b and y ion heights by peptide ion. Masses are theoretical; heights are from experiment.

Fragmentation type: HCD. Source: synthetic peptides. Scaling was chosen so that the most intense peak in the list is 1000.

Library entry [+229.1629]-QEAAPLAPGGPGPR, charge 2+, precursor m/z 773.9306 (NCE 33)
175.12: 50 (y1); 272.17: 40 (y2); 329.19: 10 (y3); 358.23: 540 (b1); 426.25: 90 (y4);
483.27: 50 (y5); 487.27: 640 (b2); 540.29: 20 (y6); 558.31: 620 (b3); 595.32: 20 (y13++);
629.35: 1000 (b4); 637.34: 350 (y7); 708.38: 120 (y8); 726.40: 50 (b5); 821.46: 50 (y9);
839.48: 220 (b6); 910.52: 390 (b7); 918.52: 800 (y10); 989.55: 240 (y11); 1060.59: 330 (y12);
1064.59: 30 (b9); 1121.62: 60 (b10); 1189.63: 250 (y13); 1275.69: 10 (b12)

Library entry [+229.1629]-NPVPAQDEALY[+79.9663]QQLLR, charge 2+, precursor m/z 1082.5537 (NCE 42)
175.12: 240 (y1); 288.20: 50 (y2); 344.21: 1000 (b1); 401.29: 50 (y3); 441.27: 540 (b2);
529.35: 50 (y4); 540.33: 340 (b3); 637.39: 20 (b4); 657.40: 50 (y5); 708.42: 20 (b5);
836.48: 20 (b6); 900.43: 30 (y6); 951.51: 30 (b7); 1013.52: 20 (y7); 1080.55: 20 (b8);
1084.56: 60 (y8); 1151.59: 20 (b9); 1213.60: 40 (y9); 1328.62: 20 (y10); 1527.72: 40 (y12);
1624.77: 30 (y13); 1820.89: 20 (y15)

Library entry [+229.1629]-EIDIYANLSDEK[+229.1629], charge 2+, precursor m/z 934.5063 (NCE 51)
359.21: 690 (b1); 376.28: 90 (y1); 472.30: 150 (b2); 505.32: 70 (y2); 587.32: 1000 (b3);
620.35: 10 (y3); 700.41: 80 (b4); 707.38: 10 (y4); 863.47: 30 (b5)

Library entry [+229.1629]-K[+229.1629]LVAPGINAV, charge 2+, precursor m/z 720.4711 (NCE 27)
189.12: 30 (y2); 303.17: 70 (y3); 484.34: 40 (b5++); 512.85: 120 (b6++); 569.39: 390 (b7++);
570.32: 420 (y6); 587.43: 30 (b1); 626.41: 800 (b8++); 641.36: 100 (y7); 661.93: 1000 (b9++);
700.51: 40 (b2); 799.58: 130 (b3); 870.62: 370 (b4); 1024.69: 20 (b6); 1137.78: 70 (b7)

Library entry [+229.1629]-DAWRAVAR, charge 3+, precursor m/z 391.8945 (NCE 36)
175.12: 680 (y1); 246.16: 210 (y2); 286.68: 60 (y5++); 379.71: 320 (b4++); 415.24: 1000 (y7++);
416.26: 670 (y4); 464.76: 160 (b6++); 500.28: 100 (b7++); 602.31: 170 (b3); 829.45: 10 (b5)

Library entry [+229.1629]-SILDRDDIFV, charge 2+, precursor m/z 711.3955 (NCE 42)
118.09: 30 (y1); 265.15: 130 (y2); 317.20: 250 (b1); 407.75: 60 (b5++); 430.29: 310 (b2);
465.27: 260 (b6++); 522.78: 1000 (b7++); 543.37: 290 (b3); 579.32: 50 (b8++); 652.86: 40 (b9++);
658.40: 340 (b4); 764.39: 160 (y6); 879.42: 30 (y7); 992.50: 30 (y8); 1044.55: 30 (b7);
1105.59: 40 (y9)

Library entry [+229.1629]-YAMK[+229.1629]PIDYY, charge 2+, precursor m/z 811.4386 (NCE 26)
393.23: 50 (b1); 464.27: 30 (b2); 476.79: 90 (b4++); 581.86: 100 (b6++); 595.31: 30 (b3);
639.37: 1000 (b7++); 670.31: 40 (y5); 720.90: 210 (b8++); 952.57: 60 (b4); 1027.57: 30 (y6);
1158.61: 20 (y7); 1229.64: 60 (y8)

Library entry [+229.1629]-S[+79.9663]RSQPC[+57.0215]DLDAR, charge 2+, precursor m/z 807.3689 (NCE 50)
175.12: 340 (y1); 246.16: 1000 (y2); 361.18: 20 (y3); 474.27: 80 (y4); 589.29: 10 (y5);
749.32: 10 (y6); 846.38: 40 (y7); 1061.47: 10 (y9)